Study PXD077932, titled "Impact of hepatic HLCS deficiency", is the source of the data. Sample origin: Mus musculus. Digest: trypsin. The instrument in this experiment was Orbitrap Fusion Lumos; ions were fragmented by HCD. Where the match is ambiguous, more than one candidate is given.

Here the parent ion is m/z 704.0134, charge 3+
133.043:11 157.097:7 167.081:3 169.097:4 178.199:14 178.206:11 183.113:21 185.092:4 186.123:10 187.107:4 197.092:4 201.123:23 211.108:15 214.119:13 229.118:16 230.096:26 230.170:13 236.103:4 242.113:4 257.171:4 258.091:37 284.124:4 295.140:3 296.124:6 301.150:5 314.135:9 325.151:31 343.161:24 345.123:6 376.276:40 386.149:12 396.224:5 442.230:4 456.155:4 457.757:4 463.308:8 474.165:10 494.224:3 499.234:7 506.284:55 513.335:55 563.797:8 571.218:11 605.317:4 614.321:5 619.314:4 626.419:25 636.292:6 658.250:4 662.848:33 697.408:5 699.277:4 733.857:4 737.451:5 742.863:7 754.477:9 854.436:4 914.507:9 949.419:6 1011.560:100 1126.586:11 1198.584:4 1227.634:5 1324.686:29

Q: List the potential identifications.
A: EVNVSPC[+57.0215]PTDPC[+57.0215]QLHK[+229.1629] (prob. 99%)

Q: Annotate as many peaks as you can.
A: y1 376.28, y2 513.34, y2^2 257.17, y3 626.42, y4 754.48, y5 914.51, y5^2 457.76, y6 1011.56, y6^2 506.28, y7 1126.59, y7^2 563.80, y8 1227.63, y8^2 614.32, y9 1324.69, y9^2 662.85, y10^2 742.86, b2 229.12, b3 343.16, b4 442.23, y4-NH3 737.45, y8-H2O^2 605.32, y10-H2O^2 733.86, b2-H2O 211.11, b3-H2O 325.15, a2 201.12, internal SP-CO 157.10, internal SP-H2O 167.08, internal VS-H2O 169.10, internal SP 185.09, internal VN-CO 186.12, internal VS 187.11, internal VN 214.12, internal PC[+57.0215]-CO 230.10, internal PC[+57.0215] 258.09, internal PTD-H2O 296.12, internal NVS 301.15, internal PTD 314.14, internal SPC[+57.0215] 345.12, internal PC[+57.0215]Q 386.15, internal C[+57.0215]PTD 474.17, internal PC[+57.0215]QL 499.23, internal PC[+57.0215]PTD 571.22, internal PC[+57.0215]QLH 636.29, internal PTDPC[+57.0215]Q 699.28, imm(C(cam)) 133.04, whole tag 230.17